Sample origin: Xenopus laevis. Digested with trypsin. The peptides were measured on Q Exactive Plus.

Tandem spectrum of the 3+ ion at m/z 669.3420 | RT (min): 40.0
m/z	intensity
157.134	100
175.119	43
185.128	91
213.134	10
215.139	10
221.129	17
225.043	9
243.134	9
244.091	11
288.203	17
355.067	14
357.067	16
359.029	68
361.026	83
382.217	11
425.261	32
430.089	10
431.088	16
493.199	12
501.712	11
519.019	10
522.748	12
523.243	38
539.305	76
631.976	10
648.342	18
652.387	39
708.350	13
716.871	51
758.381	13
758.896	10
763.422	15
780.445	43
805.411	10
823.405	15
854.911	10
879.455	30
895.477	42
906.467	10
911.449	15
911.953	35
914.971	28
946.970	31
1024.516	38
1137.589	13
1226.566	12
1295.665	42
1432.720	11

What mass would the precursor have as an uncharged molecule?
In daltons, 2005.004, from (m/z − 1.00728) × 3.

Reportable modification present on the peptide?
Yes. The peptide carries the following: oxidation on M5.

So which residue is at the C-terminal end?
R = arginine.

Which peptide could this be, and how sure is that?
IAIEM(ox)HGTLEDQLNHLR (prob. 0.99)

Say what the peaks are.
157.13 = a2 | 175.12 = y1 | 185.13 = b2 | 213.13 = y3^2 | 215.14 = int. TL | 243.13 = int. IE | 244.09 = int. DQ | 288.20 = y2 | 382.22 = y6-17^2 | 425.26 = y3 | 539.31 = y4 | 648.34 = y11^2 | 652.39 = y5 | 708.35 = y12-17^2 | 716.87 = y12^2 | 763.42 = y6-17 | 780.45 = y6 | 854.91 = y14^2 | 879.46 = y15-64^2 | 895.48 = y7 | 911.45 = y15^2 | 914.97 = y16-64^2 | 946.97 = y16^2 | 1024.52 = y8 | 1137.59 = y9 | 1226.57 = b11 | 1295.67 = y11 | 1432.72 = y12

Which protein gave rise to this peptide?
Uncharacterized protein LOC431885 isoform X1 (actn1.S, A0A8J0TMH9), residues 654 to 670; number of other genes with the same peptide: 3.